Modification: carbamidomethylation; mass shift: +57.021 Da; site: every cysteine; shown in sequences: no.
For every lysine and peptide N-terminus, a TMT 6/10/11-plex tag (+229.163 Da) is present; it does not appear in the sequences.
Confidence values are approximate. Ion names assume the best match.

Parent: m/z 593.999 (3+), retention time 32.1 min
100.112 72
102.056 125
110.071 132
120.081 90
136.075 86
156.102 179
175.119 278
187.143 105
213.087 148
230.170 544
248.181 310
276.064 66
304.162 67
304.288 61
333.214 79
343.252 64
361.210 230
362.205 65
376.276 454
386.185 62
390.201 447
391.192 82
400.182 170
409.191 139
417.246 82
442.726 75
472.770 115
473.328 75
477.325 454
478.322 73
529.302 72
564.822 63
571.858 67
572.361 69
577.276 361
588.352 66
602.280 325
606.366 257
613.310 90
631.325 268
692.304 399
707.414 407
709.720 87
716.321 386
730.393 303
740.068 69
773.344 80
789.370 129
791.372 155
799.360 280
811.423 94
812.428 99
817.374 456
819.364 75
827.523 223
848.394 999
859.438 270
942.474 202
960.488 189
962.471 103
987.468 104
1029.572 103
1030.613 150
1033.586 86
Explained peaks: 230.170 whole tag; 376.276 y1; 477.325 y2; 707.414 y4; 730.393 b5; 859.438 b6; 631.325 b4; 606.366 y3; 942.474 b7-H2O; 960.488 b7; 102.056 immonium E; 613.310 b4-H2O; 588.352 y3-H2O
Putative peptide: NEGTVETLTETK
Posterior probability: 99%
PTMs: only the fixed ones
Monoisotopic mass: 1778.9668 Da
Bonds covered: 8 of 11
From protein: ATP-dependent RNA helicase (Ddx24, A0A8I6AFW4)
Location: 579-590
Stretches of unproven order: N1-T4
Likely interfering peptide: CPDNTLGVDCIER [z=3] - 175.119 y1; 304.162 y2; 417.246 y3; 577.276 y4; 602.280 b3; 692.304 y5; 716.321 b4; 791.372 y6; 817.374 b5; 848.394 y7

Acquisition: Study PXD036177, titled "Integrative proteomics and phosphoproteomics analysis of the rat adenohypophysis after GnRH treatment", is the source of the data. In terms of species, the sample is from Rattus norvegicus. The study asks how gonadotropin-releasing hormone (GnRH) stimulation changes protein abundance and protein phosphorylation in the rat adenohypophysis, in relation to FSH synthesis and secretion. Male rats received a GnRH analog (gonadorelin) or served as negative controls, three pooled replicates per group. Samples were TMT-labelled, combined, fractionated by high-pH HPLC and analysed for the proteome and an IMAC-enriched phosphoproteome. Sample conditions: material: adenohypophysis; multiplexed conditions: negative control and GnRH (gonadorelin) treated. Protein cleavage by trypsin. Setup: Q Exactive HF, HCD.